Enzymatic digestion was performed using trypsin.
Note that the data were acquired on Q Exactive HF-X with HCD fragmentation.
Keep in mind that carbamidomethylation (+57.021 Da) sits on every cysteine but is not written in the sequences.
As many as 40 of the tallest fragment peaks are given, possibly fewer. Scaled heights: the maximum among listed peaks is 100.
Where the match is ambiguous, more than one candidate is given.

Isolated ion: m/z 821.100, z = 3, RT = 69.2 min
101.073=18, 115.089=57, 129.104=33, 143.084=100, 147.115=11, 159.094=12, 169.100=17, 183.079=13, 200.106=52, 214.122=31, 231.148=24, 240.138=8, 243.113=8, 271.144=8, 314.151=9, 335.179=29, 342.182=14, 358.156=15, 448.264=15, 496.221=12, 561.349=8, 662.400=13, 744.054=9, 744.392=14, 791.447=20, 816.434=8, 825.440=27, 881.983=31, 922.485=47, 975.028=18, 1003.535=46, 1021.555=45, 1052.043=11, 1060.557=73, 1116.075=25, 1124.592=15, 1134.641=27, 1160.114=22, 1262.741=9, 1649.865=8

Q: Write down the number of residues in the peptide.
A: 22 amino acid residues.

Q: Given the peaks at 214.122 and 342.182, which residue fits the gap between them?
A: The match is glutamine (Q): gap 128.060, residue mass 128.059.

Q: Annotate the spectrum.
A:
immonium Q 101.073
a(2) 115.089
y(1)-H2O 129.104
b(2) 143.084
y(1) 147.115
immonium W 159.094
int AQ 200.106
b(3) 214.122
int QN 243.113
int AAQ 271.144
int AQN 314.151
y(3) 335.179
b(4) 342.182
int NGW 358.156
y(4) 448.264
b(6)-NH3 496.221
y(5) 561.349
y(6) 662.400
y(7) 791.447
y(14)-H2O++ 816.434
y(14)++ 825.440
y(15)++ 881.983
y(8) 922.485
y(16)++ 975.028
y(17)++ 1003.535
y(9) 1021.555
y(18)-NH3++ 1052.043
y(18)++ 1060.557
y(19)-NH3++ 1116.075
y(19)++ 1124.592
y(10) 1134.641
y(20)++ 1160.114
y(11) 1262.741
y(14) 1649.865

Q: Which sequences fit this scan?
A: {"AAAQNGWIEEEKIVMETLLGMK": 0.99}

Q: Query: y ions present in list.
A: y1, y3, y4, y5, y6, y7, y8, y9, y10, y11, y14, y15, y16, y17, y18, y19 and y20.

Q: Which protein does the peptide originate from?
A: Delta-aminolevulinic acid dehydratase (hemB, A0A291KIZ4, Brochothrix thermosphacta), residues 287 to 308.

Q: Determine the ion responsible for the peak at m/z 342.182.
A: m/z 342.182 = b(4); the first 4 residues (AAAQ), charge 1+.